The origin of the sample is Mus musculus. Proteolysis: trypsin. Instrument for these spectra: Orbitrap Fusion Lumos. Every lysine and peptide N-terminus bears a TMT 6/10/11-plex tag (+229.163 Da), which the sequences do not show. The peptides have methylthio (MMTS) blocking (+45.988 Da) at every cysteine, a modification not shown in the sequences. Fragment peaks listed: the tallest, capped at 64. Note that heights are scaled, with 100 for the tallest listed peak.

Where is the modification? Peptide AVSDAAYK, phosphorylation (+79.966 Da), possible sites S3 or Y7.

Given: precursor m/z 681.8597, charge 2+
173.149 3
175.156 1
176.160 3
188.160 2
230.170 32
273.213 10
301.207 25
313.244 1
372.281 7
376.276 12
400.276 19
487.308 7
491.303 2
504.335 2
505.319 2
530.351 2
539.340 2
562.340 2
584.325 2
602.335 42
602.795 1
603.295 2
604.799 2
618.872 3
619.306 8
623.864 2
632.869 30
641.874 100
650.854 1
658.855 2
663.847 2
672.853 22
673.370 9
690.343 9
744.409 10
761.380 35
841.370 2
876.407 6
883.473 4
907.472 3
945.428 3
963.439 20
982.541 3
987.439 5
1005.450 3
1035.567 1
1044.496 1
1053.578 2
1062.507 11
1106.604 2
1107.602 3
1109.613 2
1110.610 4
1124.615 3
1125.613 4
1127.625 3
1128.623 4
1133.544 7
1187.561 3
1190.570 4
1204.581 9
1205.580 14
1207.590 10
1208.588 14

There is a fit between b4 at 602.335, b6 at 744.409 and y4 at 761.380 and Y7, and none between b4 at 602.335, b6 at 744.409 and y4 at 761.380 and S3. Assigned site Y7: AVSDAAY(ph)K.

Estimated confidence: 99%
Labelled peaks: b4 at 602.335 | y4 at 761.380 | tag ion at 230.170 | parent-H3PO4++ at 632.869 | b1 at 301.207 | parent-H2O++ at 672.853 | y6 at 963.439 | b2 at 400.276 | y1 at 376.276 | y7 at 1062.507 | b6 at 744.409 | a1 at 273.213 | b5 at 673.370 | y3 at 690.343 | y2 at 619.306 | b3 at 487.308 | a2 at 372.281 | y5 at 876.407 | b7 at 987.439 | y6-H2O at 945.428 | b4-H2O at 584.325 | y7-H2O at 1044.496